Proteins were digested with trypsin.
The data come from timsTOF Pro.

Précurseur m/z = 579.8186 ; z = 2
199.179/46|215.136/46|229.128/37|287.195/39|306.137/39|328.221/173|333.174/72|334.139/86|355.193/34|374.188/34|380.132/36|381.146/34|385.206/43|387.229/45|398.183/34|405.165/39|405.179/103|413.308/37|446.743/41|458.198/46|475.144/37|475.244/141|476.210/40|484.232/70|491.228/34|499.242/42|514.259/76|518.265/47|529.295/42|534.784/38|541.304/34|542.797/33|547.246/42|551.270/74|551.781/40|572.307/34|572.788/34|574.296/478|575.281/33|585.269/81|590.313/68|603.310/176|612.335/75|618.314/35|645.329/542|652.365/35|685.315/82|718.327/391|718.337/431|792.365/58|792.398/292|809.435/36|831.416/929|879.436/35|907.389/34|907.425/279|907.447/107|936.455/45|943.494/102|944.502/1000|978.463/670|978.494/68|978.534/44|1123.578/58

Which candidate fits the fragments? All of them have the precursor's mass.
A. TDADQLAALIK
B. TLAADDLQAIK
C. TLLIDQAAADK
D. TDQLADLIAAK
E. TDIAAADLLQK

C, which is TLLIDQAAADK. Match counts for b and y ions: 1 for A, 3 for B, 9 for C, 1 for D and 1 for E.

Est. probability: 99%
Fragment annotation: 333.174 y3; 475.244 y5; 603.310 y6; 718.337 y7; 831.416 y8; 944.502 y9; 529.295 y10²⁺; 215.136 b2; 328.221 b3; 229.128 y5-H2O²⁺; 809.435 b8-NH3